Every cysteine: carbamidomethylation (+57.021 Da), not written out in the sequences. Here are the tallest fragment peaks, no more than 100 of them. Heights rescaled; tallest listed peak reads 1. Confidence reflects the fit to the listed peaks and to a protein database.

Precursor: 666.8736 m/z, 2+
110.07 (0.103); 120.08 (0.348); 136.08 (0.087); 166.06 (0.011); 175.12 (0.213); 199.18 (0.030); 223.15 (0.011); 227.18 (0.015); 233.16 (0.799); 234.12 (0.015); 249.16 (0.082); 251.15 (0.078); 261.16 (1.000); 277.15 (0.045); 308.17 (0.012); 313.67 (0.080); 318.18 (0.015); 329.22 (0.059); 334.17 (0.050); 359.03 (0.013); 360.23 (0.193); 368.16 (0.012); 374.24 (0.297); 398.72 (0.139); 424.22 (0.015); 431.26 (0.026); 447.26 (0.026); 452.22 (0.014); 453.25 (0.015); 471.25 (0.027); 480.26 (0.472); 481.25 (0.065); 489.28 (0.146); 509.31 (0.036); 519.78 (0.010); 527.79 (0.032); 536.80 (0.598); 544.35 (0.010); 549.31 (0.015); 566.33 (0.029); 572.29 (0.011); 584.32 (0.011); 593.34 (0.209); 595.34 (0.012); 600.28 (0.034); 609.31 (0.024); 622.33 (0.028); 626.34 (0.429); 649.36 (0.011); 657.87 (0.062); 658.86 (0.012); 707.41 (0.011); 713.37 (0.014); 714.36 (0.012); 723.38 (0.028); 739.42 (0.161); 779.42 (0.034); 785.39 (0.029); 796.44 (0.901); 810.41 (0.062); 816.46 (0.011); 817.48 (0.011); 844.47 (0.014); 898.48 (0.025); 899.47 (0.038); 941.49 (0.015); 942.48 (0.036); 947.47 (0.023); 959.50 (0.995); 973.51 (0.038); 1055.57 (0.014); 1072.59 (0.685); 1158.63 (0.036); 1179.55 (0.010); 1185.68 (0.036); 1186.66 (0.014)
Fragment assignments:
* 261.16 = b2
* 959.50 = y8
* 796.44 = y7
* 233.16 = a2
* 1072.59 = y9
* 536.80 = y9++
* 480.26 = y8++
* 626.34 = y5
* 120.08 = Imm-F
* 374.24 = b3
* 175.12 = y1
* 593.34 = y10++
* 360.23 = y3
* 739.42 = y6
* 489.28 = y4
* 398.72 = y7++
* 110.07 = Imm-H
* 136.08 = Imm-Y
* 249.16 = int LY-CO
* 313.67 = y5++
* 251.15 = int LH
* 657.87 = precursor-H2O++
* 334.17 = int LYG
* 277.15 = int LY
* 973.51 = b8
* 1158.63 = b10
* 942.48 = y8-NH3
* 1185.68 = y10
* 779.42 = y7-NH3
* 527.79 = y9-H2O++
* 199.18 = int LL-CO
* 471.25 = y8-H2O++
* 447.26 = int LLYG
* 609.31 = y5-NH3
* 227.18 = int LL
* 941.49 = y8-H2O
* 452.22 = int HEGK
* 1055.57 = y9-NH3
* 844.47 = b7
* 308.17 = int GLH
* 707.41 = b6
* 223.15 = int LH-CO
Sequence: FLLYGLHEGKR, 99%
Modifications: none
Molecular formula: C63H97N17O15
Mass error: -1.8 ppm
Matched intensity: 92%

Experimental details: The specimen is from Homo sapiens. Protease for the digest: trypsin. Fragmentation mode: HCD.